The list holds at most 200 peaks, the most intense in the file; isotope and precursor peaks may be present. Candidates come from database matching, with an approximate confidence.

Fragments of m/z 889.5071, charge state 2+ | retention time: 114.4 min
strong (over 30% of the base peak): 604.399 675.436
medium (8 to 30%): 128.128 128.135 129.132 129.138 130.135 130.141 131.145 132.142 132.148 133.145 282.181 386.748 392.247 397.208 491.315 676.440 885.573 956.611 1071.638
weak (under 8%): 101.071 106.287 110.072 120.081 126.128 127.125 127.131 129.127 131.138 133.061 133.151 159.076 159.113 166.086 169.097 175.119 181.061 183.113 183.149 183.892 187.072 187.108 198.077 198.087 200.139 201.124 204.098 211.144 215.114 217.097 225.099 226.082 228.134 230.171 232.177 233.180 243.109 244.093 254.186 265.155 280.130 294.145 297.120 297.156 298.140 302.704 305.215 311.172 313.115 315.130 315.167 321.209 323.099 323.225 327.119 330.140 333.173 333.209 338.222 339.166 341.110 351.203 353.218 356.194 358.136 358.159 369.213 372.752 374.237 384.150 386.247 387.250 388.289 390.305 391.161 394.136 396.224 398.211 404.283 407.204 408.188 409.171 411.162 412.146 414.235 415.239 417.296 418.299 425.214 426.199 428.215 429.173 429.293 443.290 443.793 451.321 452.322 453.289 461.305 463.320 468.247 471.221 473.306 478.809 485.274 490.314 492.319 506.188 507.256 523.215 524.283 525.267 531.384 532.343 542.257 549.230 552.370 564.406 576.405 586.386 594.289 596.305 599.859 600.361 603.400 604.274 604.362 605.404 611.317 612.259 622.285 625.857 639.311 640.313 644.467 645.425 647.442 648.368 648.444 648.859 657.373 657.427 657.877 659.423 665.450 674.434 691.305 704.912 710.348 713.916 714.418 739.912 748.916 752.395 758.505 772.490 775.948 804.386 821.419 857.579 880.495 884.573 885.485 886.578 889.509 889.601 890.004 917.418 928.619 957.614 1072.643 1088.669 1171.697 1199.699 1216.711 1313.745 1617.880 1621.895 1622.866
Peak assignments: 166.086: y1 +F; 265.155: y2 +V; 392.247: b1 +(tmtpro)-S; 491.315: b2 +V; 604.399: b3 +I; 675.436: b4 +A; 772.490: b5 +P; 885.573: b6 +L; 956.611: b7 +A; 1071.638: b8 +D; 1199.699: b9 +Q; 1313.745: b10 +N; 804.386: y7-H2O; 473.306: b2-H2O; 586.386: b3-H2O; 657.427: b4-H2O; 463.320: a2; 576.405: a3; 647.442: a4; 857.579: a6; 928.619: a7; 1171.697: a9; 880.495: precursor-H2O²⁺; 889.509: precursor²⁺; 159.076: internal AD-CO; 159.113: internal SV-CO; 169.097: internal AP; 183.113: internal IS-H2O; 183.149: internal PL-CO; 187.072: internal AD; 187.108: internal SV; 200.139: internal NI-CO; 201.124: internal IS; 211.144: internal PL; 215.114: internal QN-CO; 228.134: internal NI; 243.109: internal QN; 244.093: internal DQ; 282.181: internal IAP; 297.156: internal NIS-H2O; 315.130: internal ADQ; 315.167: internal NIS; 353.218: internal APLA; 356.194: internal QNI; 358.136: internal DQN; 397.208: internal PLAD; 414.235: internal NISV; 428.215: internal LADQ; 429.173: internal ADQN; 471.221: internal DQNI; 525.267: internal PLADQ; 639.311: internal PLADQN; 101.071: imm(Q); 120.081: imm(F); 305.215: intact tag; 126.128: reporter; 127.125: reporter; 127.131: reporter; 128.128: reporter; 128.135: reporter; 129.127: reporter; 129.132: reporter; 129.138: reporter; 130.135: reporter; 130.141: reporter; 131.138: reporter; 131.145: reporter; 132.142: reporter; 132.148: reporter; 133.145: reporter; 133.151: reporter; 398.211: internal PLAD iso1; 415.239: internal NISV iso1; 492.319: b2 iso1; 605.404: b3 iso1; 640.313: internal PLADQN iso1; 648.444: a4 iso1; 676.440: b4 iso1; 886.578: b6 iso1; 890.004: precursor²⁺ iso1; 957.614: b7 iso1; 1072.643: b8 iso1
Proposed peptide: (tmtpro)-SVIAPLADQNISVF
Est. probability: 99%
Not ruled out: none found
Mods: a TMTpro tag on the N-terminus; Elemental formula: C75[13C]7H133N17[15N]2O24; Error: +2.8 ppm; Cleavage: one end was not made by the enzyme; Residues the ladder does not order: I11-S12

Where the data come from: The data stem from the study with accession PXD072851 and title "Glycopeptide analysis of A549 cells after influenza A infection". Sample conditions: organism: Homo sapiens; influenza A virus; strain: A549; material: cells; fraction: F14. Proteolysis was carried out with trypsin. The spectra were recorded with HCD fragmentation.